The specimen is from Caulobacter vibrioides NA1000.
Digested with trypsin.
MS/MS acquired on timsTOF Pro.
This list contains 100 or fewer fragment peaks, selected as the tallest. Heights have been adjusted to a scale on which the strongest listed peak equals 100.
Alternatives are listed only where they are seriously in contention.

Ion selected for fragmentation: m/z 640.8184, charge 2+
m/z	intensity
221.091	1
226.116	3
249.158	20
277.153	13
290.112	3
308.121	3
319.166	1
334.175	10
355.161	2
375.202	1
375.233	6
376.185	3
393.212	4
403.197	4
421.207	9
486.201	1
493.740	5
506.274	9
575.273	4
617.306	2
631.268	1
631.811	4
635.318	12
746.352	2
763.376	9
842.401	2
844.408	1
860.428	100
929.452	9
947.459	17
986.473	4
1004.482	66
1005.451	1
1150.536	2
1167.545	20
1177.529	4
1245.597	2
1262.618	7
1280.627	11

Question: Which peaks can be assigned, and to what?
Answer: 375.23: y3, 506.27: y4, 635.32: y5, 763.38: y6, 860.43: y7, 947.46: y8, 1004.48: y9, 1167.55: y10, 277.15: b2, 334.18: b3, 421.21: b4, 617.31: y5-H2O, 746.35: y6-NH3, 929.45: y8-H2O, 986.47: y9-H2O, 493.74: y9-H2O(2+), 575.27: y10-H2O(2+), 403.20: b4-H2O, 249.16: a2, 393.21: a4, 631.81: precursor-H2O(2+), 1280.63: precursor, 221.09: int YG, 226.12: int PQ, 290.11: int YGS-H2O, 308.12: int YGS, 355.16: int PQE, 486.20: int PQEM

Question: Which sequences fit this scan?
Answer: LYGSPQEMSLR (confidence 99%)

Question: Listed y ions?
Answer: y3, y4, y5, y6, y7, y8, y9 and y10.

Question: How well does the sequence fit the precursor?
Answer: Using the theoretical m/z of 640.8188, one obtains an error of -0.6 ppm.

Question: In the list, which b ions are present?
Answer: b2, b3 and b4.